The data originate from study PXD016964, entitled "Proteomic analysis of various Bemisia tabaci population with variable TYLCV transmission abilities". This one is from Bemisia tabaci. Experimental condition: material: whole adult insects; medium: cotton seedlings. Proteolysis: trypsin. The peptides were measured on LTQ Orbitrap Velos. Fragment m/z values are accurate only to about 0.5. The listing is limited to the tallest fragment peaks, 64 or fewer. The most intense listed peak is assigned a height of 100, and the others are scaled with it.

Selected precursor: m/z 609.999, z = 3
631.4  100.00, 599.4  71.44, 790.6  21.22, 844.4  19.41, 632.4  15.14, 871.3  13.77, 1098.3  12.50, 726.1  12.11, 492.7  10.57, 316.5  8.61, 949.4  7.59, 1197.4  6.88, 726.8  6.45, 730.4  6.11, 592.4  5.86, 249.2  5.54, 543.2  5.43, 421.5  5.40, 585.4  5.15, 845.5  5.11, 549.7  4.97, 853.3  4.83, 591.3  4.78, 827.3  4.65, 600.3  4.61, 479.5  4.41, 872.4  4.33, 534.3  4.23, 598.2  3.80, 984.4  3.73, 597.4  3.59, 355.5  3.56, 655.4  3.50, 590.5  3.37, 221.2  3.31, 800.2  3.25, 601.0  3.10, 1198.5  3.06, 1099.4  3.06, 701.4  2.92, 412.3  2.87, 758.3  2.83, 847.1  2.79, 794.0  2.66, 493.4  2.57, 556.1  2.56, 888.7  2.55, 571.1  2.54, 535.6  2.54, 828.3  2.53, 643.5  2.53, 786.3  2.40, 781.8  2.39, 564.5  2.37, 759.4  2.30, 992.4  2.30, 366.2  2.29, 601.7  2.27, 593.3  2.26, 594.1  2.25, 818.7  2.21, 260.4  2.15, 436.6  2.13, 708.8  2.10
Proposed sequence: TFYMSAGLINVPIVFR
How sure: 99%
Formula: C87H134N20O21S
Matched intensity: 69%
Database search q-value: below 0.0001
Residues whose order the peaks leave open: T1-F2, S5-A6, I13-R16
Assignments:
631.4 → y5
599.4 → b11 2+
790.6 → y14 2+
844.4 → y7
632.4 → y5 isotope
871.3 → b8
1098.3 → b10
492.7 → b9 2+
316.5 → y5 2+
730.4 → y6
249.2 → b2
543.2 → b4
845.5 → y7 isotope
549.7 → b10 2+
872.4 → b8 isotope
534.3 → y4
984.4 → b9
1099.4 → b10 isotope
701.4 → b6
412.3 → b3
758.3 → b7
643.5 → y12 2+
564.5 → y10 2+